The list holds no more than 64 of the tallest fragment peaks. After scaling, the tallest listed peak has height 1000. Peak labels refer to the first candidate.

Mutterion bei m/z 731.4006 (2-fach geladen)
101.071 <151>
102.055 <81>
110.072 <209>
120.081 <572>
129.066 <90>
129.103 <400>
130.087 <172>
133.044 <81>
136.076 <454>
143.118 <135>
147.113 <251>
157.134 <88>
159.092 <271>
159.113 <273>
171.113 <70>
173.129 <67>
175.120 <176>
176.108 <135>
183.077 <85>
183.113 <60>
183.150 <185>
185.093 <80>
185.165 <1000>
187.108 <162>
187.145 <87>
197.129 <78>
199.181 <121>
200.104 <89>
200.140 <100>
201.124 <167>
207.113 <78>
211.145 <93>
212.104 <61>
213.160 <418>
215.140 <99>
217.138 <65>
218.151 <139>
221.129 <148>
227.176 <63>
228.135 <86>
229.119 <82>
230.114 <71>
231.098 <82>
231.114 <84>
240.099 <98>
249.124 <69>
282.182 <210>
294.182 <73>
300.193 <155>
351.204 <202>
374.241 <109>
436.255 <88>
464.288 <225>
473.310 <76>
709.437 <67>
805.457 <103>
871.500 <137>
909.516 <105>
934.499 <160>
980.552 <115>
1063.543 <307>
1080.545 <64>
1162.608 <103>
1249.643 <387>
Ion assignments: y1 +K at 147.113, y2 +F at 294.182, y3 +G at 351.204, y4 +L at 464.288, y7 +NNI at 805.457, y8 +E at 934.499, y9 +E at 1063.543, y10 +V at 1162.608, y11 +S at 1249.643, b2 +IV at 213.160, b3 +S at 300.193, y1-H2O at 129.103, y1-NH3 at 130.087, b3-H2O at 282.182, a2 at 185.165, int LG-CO at 143.118, int VS-CO at 159.113, int LG at 171.113, int VS at 187.108, int IL-CO at 199.181, int NI-CO at 200.140, int VE-CO at 201.124, int IL at 227.176, int NI at 228.135, int VE at 229.119, E immonium at 102.055, F immonium at 120.081
Shortlist:
#1 IVSVEENNILGFK | confident, 99%
PTMs: none | Elemental formula: C66H108N16O21 | Calculated monoisotopic mass: 1460.7875 Da | Explained intensity: 59% | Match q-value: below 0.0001 | Order not fixed by the main ion series: I1-V2, N7-I9

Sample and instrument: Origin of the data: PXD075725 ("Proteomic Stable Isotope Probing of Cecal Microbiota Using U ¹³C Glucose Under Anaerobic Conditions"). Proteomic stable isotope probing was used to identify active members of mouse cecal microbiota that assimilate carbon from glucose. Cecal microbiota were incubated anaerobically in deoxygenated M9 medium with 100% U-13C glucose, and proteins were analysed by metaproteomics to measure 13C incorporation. The sample: organism: mouse cecal microbiota; treatment: 100% U-13C glucose labelling; medium: deoxygenated M9 medium with 0.3 g/L sodium thioglycolate; setting: anaerobic incubation. Protease used: trypsin. Data were collected with HCD fragmentation on Orbitrap Fusion Lumos.